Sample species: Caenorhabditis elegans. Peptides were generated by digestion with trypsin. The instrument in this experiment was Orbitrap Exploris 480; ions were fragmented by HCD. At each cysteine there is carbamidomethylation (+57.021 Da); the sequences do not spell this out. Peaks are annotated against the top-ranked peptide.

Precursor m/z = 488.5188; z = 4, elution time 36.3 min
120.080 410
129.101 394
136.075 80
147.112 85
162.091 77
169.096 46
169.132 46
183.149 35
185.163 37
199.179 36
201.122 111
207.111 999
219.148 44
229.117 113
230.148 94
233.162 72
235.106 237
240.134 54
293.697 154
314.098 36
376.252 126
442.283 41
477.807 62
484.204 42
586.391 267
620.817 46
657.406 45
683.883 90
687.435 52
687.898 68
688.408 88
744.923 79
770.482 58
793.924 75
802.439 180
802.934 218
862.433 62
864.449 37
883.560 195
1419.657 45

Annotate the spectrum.
m/z 147.112: y1
m/z 376.252: y3
m/z 586.391: y5
m/z 293.697: y5^2
m/z 687.435: y6
m/z 883.560: y8
m/z 442.283: y8^2
m/z 687.898: y12^2
m/z 744.923: y13^2
m/z 802.439: y14^2
m/z 235.106: b2
m/z 129.101: y1-18
m/z 793.924: y14-17^2
m/z 207.111: a2
m/z 201.122: internal VT
m/z 229.117: internal ID
m/z 230.148: internal TK
m/z 120.080: Imm-F
m/z 802.934: y14^2+i

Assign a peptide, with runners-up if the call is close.
SFIDNSFEKPVTPITKK
Est. probability: 99%

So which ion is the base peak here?
That peak, m/z 207.111, is a2: the first 2 residues (SF), charge 1+, minus CO.